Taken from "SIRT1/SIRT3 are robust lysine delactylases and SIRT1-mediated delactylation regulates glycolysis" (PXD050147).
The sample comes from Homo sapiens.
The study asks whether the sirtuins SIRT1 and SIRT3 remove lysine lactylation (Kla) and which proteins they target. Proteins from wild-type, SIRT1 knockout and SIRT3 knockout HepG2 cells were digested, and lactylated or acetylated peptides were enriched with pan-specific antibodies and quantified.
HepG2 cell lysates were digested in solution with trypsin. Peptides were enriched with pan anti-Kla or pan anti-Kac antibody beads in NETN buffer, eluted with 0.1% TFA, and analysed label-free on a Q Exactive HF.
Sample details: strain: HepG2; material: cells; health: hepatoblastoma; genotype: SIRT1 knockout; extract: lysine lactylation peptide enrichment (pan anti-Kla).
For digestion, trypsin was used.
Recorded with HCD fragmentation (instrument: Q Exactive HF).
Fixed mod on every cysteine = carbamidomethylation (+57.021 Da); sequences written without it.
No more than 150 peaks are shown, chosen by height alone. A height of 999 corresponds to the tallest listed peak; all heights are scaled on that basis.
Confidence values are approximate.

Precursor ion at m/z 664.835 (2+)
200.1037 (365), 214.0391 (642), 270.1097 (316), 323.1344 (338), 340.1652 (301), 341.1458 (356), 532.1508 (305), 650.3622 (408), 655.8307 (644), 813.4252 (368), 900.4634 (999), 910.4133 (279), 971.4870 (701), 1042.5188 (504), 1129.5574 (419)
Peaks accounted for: y4 650.36, y5 +Y 813.43, y6 +S 900.46, y7 +A 971.49, y8 +A 1042.52, y9 +S 1129.56, b2 +QA 200.10, b3-NH3 270.11, b4-H2O 340.17, b4-NH3 341.15, prec-H2O 2+ 655.83
Possible identities:
1. QASAASYFQK(+72.02)R (prob. 75%)
Observed mass: 1327.655 Da